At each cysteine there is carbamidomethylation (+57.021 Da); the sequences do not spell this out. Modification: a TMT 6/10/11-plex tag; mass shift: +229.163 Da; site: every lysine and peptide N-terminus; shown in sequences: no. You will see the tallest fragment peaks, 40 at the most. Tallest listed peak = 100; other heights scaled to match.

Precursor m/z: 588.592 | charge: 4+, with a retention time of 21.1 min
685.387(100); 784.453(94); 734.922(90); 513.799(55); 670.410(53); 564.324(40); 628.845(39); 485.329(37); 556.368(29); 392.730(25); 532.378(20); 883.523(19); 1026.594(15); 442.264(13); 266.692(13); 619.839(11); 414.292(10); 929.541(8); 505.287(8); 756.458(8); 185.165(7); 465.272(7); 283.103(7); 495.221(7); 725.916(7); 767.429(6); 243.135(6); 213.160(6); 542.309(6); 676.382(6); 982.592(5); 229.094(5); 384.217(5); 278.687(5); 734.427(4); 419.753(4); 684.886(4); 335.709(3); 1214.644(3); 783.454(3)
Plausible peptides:
1. AIAANNVVLETPPNADKR [0.99]
Modified residues: only the fixed ones
Formula: C97[13C]8H177N27[15N]2O31
Protein: Pherophorin domain-containing protein (CHLRE_24g755997v5, A0A2K3CN56)
Protein positions: 161-178
Taxon: Chlamydomonas reinhardtii
Order taken from the database: A1-I2, P13-D16, K17-R18
Annotated peaks: 532.378 = y2 +KR | 266.692 = y2++ | 929.541 = y6 | 465.272 = y6++ | 1026.594 = y7 +P | 513.799 = y7++ | 564.324 = y8++ +T | 628.845 = y9++ +E | 685.387 = y10++ +L | 734.922 = y11++ +V | 414.292 = b2 +AI | 485.329 = b3 +A | 556.368 = b4 +A | 670.410 = b5 +N | 784.453 = b6 +N | 883.523 = b7 +V | 982.592 = b8 +V | 505.287 = y7-NH3++ | 619.839 = y9-H2O++ | 676.382 = y10-H2O++ | 725.916 = y11-H2O++ | 767.429 = b6-NH3 | 756.458 = a6 | 185.165 = int VL-CO | 213.160 = int VL | 229.094 = int NN | 243.135 = int LE | 495.221 = int PPNAD

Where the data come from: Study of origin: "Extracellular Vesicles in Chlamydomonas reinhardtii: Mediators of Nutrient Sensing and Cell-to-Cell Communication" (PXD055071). Sample: Chlamydomonas reinhardtii. The study examines extracellular vesicles released by the green microalga Chlamydomonas reinhardtii at different growth stages and under nitrogen depletion. EV proteomes were compared across logarithmic growth, nitrogen depletion and plateau (stationary) stage cultures, each in triplicate. Recorded for this sample: material: extracellular vesicles from culture medium. Digestion was done with trypsin. Mass spectrometer Orbitrap Fusion, fragmentation HCD.